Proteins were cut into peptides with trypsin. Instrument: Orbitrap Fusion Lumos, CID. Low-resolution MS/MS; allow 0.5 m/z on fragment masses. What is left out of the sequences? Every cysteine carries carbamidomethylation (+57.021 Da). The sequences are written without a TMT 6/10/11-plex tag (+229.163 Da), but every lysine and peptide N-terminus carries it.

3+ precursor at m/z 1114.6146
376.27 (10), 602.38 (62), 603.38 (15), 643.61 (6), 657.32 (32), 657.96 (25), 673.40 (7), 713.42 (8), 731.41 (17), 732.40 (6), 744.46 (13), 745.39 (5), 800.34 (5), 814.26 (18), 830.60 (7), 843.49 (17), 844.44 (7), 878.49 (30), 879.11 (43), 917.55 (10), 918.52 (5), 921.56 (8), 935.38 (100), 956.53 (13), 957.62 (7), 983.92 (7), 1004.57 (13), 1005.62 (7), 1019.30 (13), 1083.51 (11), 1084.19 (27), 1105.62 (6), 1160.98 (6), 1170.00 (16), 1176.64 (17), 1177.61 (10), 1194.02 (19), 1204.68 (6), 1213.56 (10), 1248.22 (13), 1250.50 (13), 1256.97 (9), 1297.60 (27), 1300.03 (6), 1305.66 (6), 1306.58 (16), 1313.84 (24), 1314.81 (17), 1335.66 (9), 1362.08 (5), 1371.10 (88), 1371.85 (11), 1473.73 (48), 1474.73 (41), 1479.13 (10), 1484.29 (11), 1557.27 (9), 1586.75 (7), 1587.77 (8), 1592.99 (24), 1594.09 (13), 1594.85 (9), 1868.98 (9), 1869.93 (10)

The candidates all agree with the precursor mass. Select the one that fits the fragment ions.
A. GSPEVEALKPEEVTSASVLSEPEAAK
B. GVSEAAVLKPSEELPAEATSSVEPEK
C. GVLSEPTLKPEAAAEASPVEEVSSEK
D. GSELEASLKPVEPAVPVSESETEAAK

B

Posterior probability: 99%
Explained peaks: 376.27 is y1 | 731.41 is y4 | 830.60 is y5 | 917.55 is y6 | 1004.57 is y7 | 1105.62 is y8 | 1176.64 is y9 | 1305.66 is y10 | 1473.73 is y12 | 1586.75 is y13 | 1194.02 is y18 2+ | 1250.50 is y19 2+ | 1300.03 is y20 2+ | 1335.66 is y21 2+ | 1479.13 is y24 2+ | 673.40 is b5 | 744.46 is b6 | 843.49 is b7 | 956.53 is b8 | 1313.84 is b9 | 657.32 is b9 2+ | 814.26 is b12 2+ | 878.49 is b13 2+ | 1868.98 is b14 | 935.38 is b14 2+ | 983.92 is b15 2+ | 1083.51 is b17 2+ | 1170.00 is b19 2+ | 1213.56 is b20 2+ | 1256.97 is b21 2+ | 1306.58 is b22 2+ | 713.42 is y4-H2O | 602.38 is y3 or b4 | 1019.30 is b16 2+ or y25 3+ | 1371.10 is y22 2+ or b23 2+ | 732.40 is y4 M+1 | 745.39 is b6 M+1 | 844.44 is b7 M+1 | 918.52 is y6 M+1 | 957.62 is b8 M+1 | 1005.62 is y7 M+1 | 1177.61 is y9 M+1 | 1314.81 is b9 M+1 | 1474.73 is y12 M+1 | 1869.93 is b14 M+1